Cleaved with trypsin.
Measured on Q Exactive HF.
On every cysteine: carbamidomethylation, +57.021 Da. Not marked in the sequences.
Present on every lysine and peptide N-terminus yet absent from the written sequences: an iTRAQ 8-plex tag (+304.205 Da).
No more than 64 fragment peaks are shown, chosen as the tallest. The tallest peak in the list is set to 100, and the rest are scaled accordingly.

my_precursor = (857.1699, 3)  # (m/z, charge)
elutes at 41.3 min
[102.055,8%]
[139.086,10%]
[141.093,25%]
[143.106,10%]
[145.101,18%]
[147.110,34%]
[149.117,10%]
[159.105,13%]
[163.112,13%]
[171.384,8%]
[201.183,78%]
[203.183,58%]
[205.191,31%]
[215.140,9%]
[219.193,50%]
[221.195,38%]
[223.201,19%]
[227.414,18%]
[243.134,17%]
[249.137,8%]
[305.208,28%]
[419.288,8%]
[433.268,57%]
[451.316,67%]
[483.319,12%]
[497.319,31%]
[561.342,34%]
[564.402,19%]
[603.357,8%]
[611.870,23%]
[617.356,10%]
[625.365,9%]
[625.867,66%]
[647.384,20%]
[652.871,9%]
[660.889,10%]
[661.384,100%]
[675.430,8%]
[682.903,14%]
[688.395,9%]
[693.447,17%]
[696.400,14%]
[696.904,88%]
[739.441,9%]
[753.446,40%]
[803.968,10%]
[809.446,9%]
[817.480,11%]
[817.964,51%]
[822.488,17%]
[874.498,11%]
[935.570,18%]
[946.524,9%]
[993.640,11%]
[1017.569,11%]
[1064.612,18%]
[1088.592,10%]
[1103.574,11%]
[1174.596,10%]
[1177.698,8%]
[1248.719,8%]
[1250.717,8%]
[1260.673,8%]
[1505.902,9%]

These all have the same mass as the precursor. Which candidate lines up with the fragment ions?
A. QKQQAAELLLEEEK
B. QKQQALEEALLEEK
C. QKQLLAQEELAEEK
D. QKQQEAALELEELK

Chosen: D (QKQQEAALELEELK).

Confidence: 99%
Ion assignments:
| m/z | ion |
|---|---|
| 102.055 | imm. E |
| 215.140 | internal-LE-28 |
| 243.134 | internal-LE |
| 433.268 | b1 |
| 451.316 | y1 |
| 497.319 | b3^2 |
| 561.342 | b4^2 |
| 564.402 | y2 |
| 617.356 | b5-17^2 |
| 625.867 | b5^2 |
| 652.871 | b6-17^2 |
| 661.384 | b6^2 |
| 675.430 | y3-18 |
| 688.395 | b7-17^2 |
| 693.447 | y3 |
| 696.904 | b7^2 |
| 753.446 | b8^2 |
| 809.446 | b9-17^2 |
| 817.964 | b9^2 |
| 822.488 | y4 |
| 874.498 | b10^2 |
| 935.570 | y5 |
| 993.640 | b3 |
| 1064.612 | y6 |
| 1177.698 | y7 |
| 1248.719 | y8 |
| 1250.717 | b5 |
| 1505.902 | b8 |